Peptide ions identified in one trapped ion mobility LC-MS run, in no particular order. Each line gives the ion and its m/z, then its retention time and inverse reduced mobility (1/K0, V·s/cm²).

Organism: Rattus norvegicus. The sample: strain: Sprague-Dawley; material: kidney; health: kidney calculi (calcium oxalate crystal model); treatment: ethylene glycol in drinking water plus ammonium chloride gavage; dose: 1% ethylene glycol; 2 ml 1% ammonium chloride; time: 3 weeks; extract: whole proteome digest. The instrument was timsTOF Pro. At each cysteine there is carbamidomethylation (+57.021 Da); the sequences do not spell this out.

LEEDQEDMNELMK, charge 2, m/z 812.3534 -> 1/K0 1.068, RT 40.1 min
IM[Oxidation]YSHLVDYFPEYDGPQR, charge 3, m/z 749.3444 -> 1/K0 0.994, RT 62.5 min
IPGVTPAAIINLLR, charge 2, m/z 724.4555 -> 1/K0 1.022, RT 82.4 min
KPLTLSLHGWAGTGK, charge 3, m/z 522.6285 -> 1/K0 0.845, RT 41.4 min
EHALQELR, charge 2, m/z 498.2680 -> 1/K0 0.881, RT 12.6 min
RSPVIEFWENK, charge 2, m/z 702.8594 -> 1/K0 1.000, RT 51.0 min
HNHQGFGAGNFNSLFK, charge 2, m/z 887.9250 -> 1/K0 1.126, RT 45.2 min
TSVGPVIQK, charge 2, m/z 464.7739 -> 1/K0 0.817, RT 18.0 min
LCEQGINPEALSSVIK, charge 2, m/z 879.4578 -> 1/K0 1.118, RT 67.8 min
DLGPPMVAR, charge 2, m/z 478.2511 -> 1/K0 0.831, RT 36.8 min
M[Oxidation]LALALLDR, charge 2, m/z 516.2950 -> 1/K0 0.884, RT 63.6 min
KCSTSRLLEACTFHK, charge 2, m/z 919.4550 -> 1/K0 1.205, RT 18.5 min
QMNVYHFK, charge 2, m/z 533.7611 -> 1/K0 0.903, RT 22.1 min
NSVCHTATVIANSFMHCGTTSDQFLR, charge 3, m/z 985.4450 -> 1/K0 1.098, RT 67.0 min
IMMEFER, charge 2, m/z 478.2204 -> 1/K0 0.830, RT 39.5 min
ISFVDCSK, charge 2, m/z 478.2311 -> 1/K0 0.844, RT 26.1 min
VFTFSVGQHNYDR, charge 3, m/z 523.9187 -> 1/K0 0.865, RT 40.6 min
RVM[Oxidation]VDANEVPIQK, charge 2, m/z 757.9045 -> 1/K0 1.046, RT 25.1 min
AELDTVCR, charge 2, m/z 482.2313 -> 1/K0 0.847, RT 14.4 min
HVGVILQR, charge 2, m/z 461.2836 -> 1/K0 0.854, RT 17.6 min
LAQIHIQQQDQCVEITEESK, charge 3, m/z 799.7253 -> 1/K0 0.966, RT 39.7 min
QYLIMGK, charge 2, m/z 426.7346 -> 1/K0 0.822, RT 32.7 min
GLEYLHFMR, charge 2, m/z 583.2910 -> 1/K0 0.941, RT 52.9 min
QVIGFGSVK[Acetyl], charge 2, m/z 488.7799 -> 1/K0 0.855, RT 50.6 min
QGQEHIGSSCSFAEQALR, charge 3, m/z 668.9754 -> 1/K0 0.893, RT 32.9 min
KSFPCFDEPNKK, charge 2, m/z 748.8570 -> 1/K0 1.014, RT 18.4 min
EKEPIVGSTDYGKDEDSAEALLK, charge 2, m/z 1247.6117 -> 1/K0 1.327, RT 45.5 min
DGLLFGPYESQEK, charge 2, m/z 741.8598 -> 1/K0 1.053, RT 59.6 min
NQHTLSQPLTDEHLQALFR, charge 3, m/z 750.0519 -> 1/K0 1.021, RT 56.1 min
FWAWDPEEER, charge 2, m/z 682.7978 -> 1/K0 0.985, RT 62.6 min
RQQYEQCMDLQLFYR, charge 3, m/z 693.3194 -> 1/K0 0.874, RT 59.1 min
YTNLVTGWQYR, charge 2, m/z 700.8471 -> 1/K0 1.009, RT 53.4 min
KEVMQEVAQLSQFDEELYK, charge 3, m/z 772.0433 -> 1/K0 0.942, RT 71.3 min
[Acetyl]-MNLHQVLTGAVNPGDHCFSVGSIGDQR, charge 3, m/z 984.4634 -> 1/K0 1.085, RT 73.0 min
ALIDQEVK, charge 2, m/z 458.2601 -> 1/K0 0.834, RT 22.6 min
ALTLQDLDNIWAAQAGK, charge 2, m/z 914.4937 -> 1/K0 1.165, RT 79.7 min
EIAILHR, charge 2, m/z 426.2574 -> 1/K0 0.793, RT 24.2 min
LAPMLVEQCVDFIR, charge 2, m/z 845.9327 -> 1/K0 1.136, RT 77.1 min
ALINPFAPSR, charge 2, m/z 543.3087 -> 1/K0 0.892, RT 56.5 min
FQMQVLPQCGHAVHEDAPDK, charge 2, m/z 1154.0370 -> 1/K0 1.270, RT 35.8 min
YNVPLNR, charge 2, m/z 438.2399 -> 1/K0 0.816, RT 22.8 min
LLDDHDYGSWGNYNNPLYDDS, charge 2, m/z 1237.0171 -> 1/K0 1.298, RT 68.8 min
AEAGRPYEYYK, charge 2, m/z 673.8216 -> 1/K0 1.011, RT 14.5 min
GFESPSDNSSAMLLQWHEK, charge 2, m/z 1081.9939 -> 1/K0 1.226, RT 57.3 min
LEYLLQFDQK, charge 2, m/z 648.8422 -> 1/K0 0.990, RT 63.3 min
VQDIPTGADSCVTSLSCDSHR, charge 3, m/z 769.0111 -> 1/K0 0.973, RT 36.4 min
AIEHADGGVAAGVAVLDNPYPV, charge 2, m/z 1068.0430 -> 1/K0 1.269, RT 71.3 min
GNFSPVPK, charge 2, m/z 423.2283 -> 1/K0 0.767, RT 19.4 min
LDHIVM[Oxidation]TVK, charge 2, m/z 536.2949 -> 1/K0 0.923, RT 15.5 min
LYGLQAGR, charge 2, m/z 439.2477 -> 1/K0 0.822, RT 25.7 min
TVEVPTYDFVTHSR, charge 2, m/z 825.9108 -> 1/K0 1.153, RT 48.7 min
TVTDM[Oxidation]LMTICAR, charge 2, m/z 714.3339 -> 1/K0 1.001, RT 49.8 min